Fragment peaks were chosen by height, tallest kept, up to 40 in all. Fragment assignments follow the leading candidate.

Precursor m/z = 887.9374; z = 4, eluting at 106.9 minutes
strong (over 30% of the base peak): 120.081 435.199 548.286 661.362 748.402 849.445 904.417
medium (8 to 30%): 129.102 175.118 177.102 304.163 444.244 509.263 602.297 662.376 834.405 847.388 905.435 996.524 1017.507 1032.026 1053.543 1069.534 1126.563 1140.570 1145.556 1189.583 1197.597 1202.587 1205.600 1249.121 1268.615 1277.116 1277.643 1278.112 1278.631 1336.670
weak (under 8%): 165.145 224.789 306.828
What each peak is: 120.08: imm(F) | 175.12: y1 | 304.16: y2 | 435.20: y3 | 444.24: b4 | 509.26: b9++ | 548.29: y4 | 661.36: y5 | 748.40: y6 | 847.39: b7 | 849.45: y7 | 904.42: b8 | 996.52: y8 | 1017.51: b9 | 1032.03: b18-NH3++ | 1053.54: y9 | 1140.57: y10 | 1145.56: b10 | 1197.60: y11 | 1202.59: b11 | 1268.62: b25-NH3++ | 1277.12: b25++
Candidate sequences:
1) KLSDQC[Propionamide]TGLQGFLVFHSFGGGTGSGFTSLLMER, probability 0.70
2) something else, probability 0.30

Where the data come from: Species of origin: Rattus norvegicus. Digestion enzyme: trypsin. For these measurements the instrument was Orbitrap Exploris 480 and fragmentation was done by HCD.